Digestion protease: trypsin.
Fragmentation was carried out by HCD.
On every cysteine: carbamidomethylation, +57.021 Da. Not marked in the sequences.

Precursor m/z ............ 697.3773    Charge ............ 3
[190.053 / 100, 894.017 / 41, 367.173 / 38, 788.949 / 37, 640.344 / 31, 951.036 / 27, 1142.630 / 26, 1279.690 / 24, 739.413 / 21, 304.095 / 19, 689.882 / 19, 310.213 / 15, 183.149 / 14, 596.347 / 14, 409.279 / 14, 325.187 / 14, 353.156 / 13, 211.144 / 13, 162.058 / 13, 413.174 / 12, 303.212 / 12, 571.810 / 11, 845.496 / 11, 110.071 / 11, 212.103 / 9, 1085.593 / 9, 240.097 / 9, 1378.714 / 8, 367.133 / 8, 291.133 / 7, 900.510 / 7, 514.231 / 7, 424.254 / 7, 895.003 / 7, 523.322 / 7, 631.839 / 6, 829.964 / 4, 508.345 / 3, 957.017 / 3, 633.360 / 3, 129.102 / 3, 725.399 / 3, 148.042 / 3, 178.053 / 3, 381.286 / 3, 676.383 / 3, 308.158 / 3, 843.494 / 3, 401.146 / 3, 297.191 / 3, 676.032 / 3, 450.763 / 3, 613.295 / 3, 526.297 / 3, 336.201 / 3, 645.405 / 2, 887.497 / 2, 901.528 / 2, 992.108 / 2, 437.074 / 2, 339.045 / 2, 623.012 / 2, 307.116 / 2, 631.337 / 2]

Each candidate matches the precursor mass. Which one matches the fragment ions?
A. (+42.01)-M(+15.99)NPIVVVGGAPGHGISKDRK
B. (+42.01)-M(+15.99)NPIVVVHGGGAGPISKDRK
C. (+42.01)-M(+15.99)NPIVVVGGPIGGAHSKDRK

(+42.01)-M(+15.99)NPIVVVHGGGAGPISKDRK, labeled B. The number of matched b and y ions is 15 for A, 21 for B and 15 for C.

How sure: near certain
Matched peaks: b1 = 190.053 | y18++ = 894.017 | y16++ = 788.949 | y13++ = 640.344 | y19++ = 951.036 | y12 = 1142.630 | y13 = 1279.690 | y15++ = 739.413 | b2 = 304.095 | y14++ = 689.882 | PIV internal = 310.213 | PI-CO internal = 183.149 | y18+++ = 596.347 | PIVV internal = 409.279 | NPI internal = 325.187 | PI internal = 211.144 | a1 = 162.058 | y2 = 303.212 | y12++ = 571.810 | y17++ = 845.496 | imm H = 110.071 | NP internal = 212.103 | y11 = 1085.593 | b2-CH4SO = 240.097 | y8 = 900.510 | b4 = 514.231 | NPIV internal = 424.254 | y13-NH3++ = 631.839 | PIVVV internal = 508.345 | y5 = 633.360 | y1-H2O = 129.102 | y7 = 843.494 | b3 = 401.146 | y8++ = 450.763 | b5 = 613.295 | VVH internal = 336.201 | PIVVVH internal = 645.405 | y13-H2O++ = 631.337